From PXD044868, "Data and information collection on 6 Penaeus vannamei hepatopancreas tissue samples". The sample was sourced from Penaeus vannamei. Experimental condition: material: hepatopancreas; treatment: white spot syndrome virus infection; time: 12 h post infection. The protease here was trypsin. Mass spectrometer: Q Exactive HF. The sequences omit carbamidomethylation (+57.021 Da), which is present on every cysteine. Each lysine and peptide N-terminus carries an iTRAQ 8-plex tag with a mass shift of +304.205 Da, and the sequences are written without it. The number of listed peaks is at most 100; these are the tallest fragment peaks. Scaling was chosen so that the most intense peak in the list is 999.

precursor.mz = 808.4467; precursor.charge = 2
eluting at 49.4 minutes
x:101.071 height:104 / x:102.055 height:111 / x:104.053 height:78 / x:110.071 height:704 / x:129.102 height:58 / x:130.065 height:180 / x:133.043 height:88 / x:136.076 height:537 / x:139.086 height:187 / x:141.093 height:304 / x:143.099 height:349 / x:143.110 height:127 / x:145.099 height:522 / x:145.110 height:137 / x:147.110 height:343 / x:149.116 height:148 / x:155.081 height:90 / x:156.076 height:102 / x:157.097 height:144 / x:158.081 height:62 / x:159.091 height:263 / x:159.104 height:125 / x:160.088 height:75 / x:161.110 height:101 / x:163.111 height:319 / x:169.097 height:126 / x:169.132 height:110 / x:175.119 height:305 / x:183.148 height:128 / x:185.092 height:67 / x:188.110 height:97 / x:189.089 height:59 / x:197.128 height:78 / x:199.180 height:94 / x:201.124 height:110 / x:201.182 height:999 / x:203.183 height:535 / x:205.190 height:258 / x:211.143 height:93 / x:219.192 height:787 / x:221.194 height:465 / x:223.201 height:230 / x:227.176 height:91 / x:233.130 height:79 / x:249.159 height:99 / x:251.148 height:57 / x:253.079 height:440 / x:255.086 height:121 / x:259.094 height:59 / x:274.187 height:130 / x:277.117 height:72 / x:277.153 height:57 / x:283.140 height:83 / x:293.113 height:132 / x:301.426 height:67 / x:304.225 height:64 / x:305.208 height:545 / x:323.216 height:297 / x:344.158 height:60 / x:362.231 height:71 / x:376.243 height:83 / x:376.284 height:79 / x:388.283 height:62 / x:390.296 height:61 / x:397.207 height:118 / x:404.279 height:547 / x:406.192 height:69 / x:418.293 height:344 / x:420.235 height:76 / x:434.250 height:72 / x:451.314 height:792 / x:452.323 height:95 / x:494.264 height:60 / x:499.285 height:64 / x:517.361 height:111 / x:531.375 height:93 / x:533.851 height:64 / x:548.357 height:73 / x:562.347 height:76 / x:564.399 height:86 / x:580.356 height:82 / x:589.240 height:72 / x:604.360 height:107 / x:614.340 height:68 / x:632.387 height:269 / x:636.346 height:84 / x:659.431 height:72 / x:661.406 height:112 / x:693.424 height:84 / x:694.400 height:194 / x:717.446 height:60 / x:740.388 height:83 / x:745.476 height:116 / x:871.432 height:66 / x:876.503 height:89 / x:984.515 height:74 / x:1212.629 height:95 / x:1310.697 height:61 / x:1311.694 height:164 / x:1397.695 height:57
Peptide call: VLDLMCEK
Probability correct: 0.90
Next best: none
Bond coverage: 7 of 7 | Organism: Penaeus vannamei
Fragment matches: 451.314 -> y1 | 404.279 -> b1 | 305.208 -> whole tag | 632.387 -> b3 | 745.476 -> b4 | 517.361 -> b2 | 102.055 -> imm. E | 1212.629 -> y7 | 876.503 -> b5 | 133.043 -> imm. C(cam) | 740.388 -> y3 | 580.356 -> y2 | 376.284 -> a1 | 104.053 -> imm. M | 562.347 -> y2-H2O | 984.515 -> y5 | 871.432 -> y4